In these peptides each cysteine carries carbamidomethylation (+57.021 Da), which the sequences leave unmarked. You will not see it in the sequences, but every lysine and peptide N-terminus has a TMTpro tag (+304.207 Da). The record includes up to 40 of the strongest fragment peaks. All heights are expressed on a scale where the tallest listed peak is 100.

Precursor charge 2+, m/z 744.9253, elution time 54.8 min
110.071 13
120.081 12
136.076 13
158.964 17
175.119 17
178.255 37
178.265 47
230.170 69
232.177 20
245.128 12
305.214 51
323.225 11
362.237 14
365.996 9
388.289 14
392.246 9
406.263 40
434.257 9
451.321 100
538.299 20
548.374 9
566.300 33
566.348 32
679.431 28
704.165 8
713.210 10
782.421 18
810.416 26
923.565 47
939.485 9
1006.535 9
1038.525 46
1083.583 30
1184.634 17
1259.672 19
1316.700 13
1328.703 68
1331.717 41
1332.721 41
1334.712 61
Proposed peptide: TCPFLDK
ID confidence: 0.99
Runners-up: none close
Mods: only the fixed ones
Calculated monoisotopic mass: 1487.8303 Da
Precursor mass error: +3.8 ppm
Share of listed intensity explained: 37%
Bond coverage: 4 of 6
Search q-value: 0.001
Protein: Rab-3A-interacting protein (Rab3ip, Q68EF0)
Location: 285-291
Species: Mus musculus
Neutral mass: 1487.836 Da
Order not fixed by the main ion series: C2-F4
Peaks accounted for:
110.071 13 ?
120.081 12 imm. F
136.076 13 ?
158.964 17 ?
175.119 17 ?
178.255 37 ?
178.265 47 ?
230.170 69 ?
232.177 20 ?
245.128 12 ?
305.214 51 whole tag
323.225 11 ?
362.237 14 ?
365.996 9 ?
388.289 14 ?
392.246 9 ?
406.263 40 b1+
434.257 9 ?
451.321 100 y1+
538.299 20 a2+
548.374 9 ?
566.300 33 ?
566.348 32 y2+
679.431 28 y3+
704.165 8 ?
713.210 10 ?
782.421 18 a4+
810.416 26 b4+
923.565 47 ?
939.485 9 ?
1006.535 9 ?
1038.525 46 b6+
1083.583 30 y6+
1184.634 17 ?
1259.672 19 ?
1316.700 13 ?
1328.703 68 ?
1331.717 41 ?
1332.721 41 ?
1334.712 61 ?

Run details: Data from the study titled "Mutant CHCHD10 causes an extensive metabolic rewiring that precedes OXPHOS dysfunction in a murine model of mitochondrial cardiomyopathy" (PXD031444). In terms of species, the sample is from Mus musculus. Recorded for this sample: material: heart. Digestion: trypsin. Data were collected with HCD fragmentation on Orbitrap Fusion Lumos.